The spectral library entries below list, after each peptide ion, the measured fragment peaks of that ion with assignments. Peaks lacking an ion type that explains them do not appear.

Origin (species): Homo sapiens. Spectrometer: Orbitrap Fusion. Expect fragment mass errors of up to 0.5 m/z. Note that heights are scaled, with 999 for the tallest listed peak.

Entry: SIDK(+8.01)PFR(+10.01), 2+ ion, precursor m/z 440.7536
<pre>
120.1;77 (immonium F)
167.1;45 (y1-H2O)
173.1;999 (a2)
185.2;215 (y1)
201.1;104 (b2)
314.2;38 (y2-H2O)
332.2;38 (y2)
411.2;146 (y3-H2O)
429.2;484 (y3)
430.2;71 (y3 M+1)
565.3;478 (y4)
566.3;88 (y4 M+1)
662.3;55 (y5-H2O)
679.4;52 (b6-NH3)
680.3;457 (y5)
681.3;113 (y5 M+1)
</pre>
Match confidence: confident

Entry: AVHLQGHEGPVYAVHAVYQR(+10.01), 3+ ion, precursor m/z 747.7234
<pre>
185.1;179 (y1)
290.2;220 (b3-H2O)
308.1;817 (b3)
392.3;603 (y6^2)
421.2;188 (b4)
465.4;406 (b9^2)
476.3;204 (y3)
513.9;182 (b10^2)
549.4;596 (b5)
563.5;611 (b11^2)
575.3;406 (y4)
645.1;411 (b12^2)
646.3;795 (y5)
647.3;224 (y5 M+1)
657.0;120 (y11^2)
680.5;314 (b13^2)
685.5;117 (y12^2)
691.2;360 (y18^3)
743.3;133 (b7)
783.4;999 (y6)
784.3;403 (y6 M+1)
818.5;204 (y14^2)
847.1;260 (y15^2)
872.3;122 (b8)
882.4;386 (y7)
929.4;146 (b9)
953.4;440 (y8)
954.4;255 (y8 M+1)
967.7;217 (y17^2)
1116.5;417 (y9)
1117.5;283 (y9 M+1)
1288.6;108 (b12)
1312.6;155 (y11)
1359.6;105 (b13)
1369.6;293 (y12)
1370.6;213 (y12 M+1)
1458.6;135 (b14)
1459.6;106 (b14 M+1)
1498.7;127 (y13)
</pre>
Match confidence: confident

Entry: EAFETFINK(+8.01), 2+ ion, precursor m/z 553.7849
<pre>
120.1;999 (immonium F)
137.1;211 (y1-H2O)
155.0;222 (y1)
173.1;339 (a2)
183.1;124 (b2-H2O)
201.1;133 (b2)
251.1;49 (y2-H2O)
252.1;95 (y2-NH3)
269.2;373 (y2)
330.1;53 (b3-H2O)
365.2;34 (y3-NH3)
382.2;141 (y3)
383.1;33 (y3 M+1)
529.3;118 (y4)
530.2;35 (y4 M+1)
630.4;212 (y5)
631.3;63 (y5 M+1)
741.4;83 (y6-H2O)
759.3;133 (y6)
760.4;47 (y6 M+1)
906.4;82 (y7)
907.3;49 (y7 M+1)
</pre>
Match confidence: confident

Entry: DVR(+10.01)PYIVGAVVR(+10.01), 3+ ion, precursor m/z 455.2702
<pre>
136.1;58 (immonium Y)
167.1;73 (y1-H2O)
185.1;298 (y1)
187.1;112 (a2)
215.1;38 (b2)
228.1;160 (y4^2)
266.1;173 (y2-H2O)
284.2;105 (y2)
365.2;37 (y3-H2O)
381.2;155 (b3)
382.2;33 (b3 M+1)
383.3;162 (y3)
478.3;32 (b4)
493.3;36 (y5-H2O)
511.3;999 (y5)
512.3;221 (y5 M+1)
610.4;307 (y6)
613.3;263 (a5)
641.3;539 (b5)
642.3;139 (b5 M+1)
754.3;399 (b6)
755.3;143 (b6 M+1)
</pre>
Match confidence: confident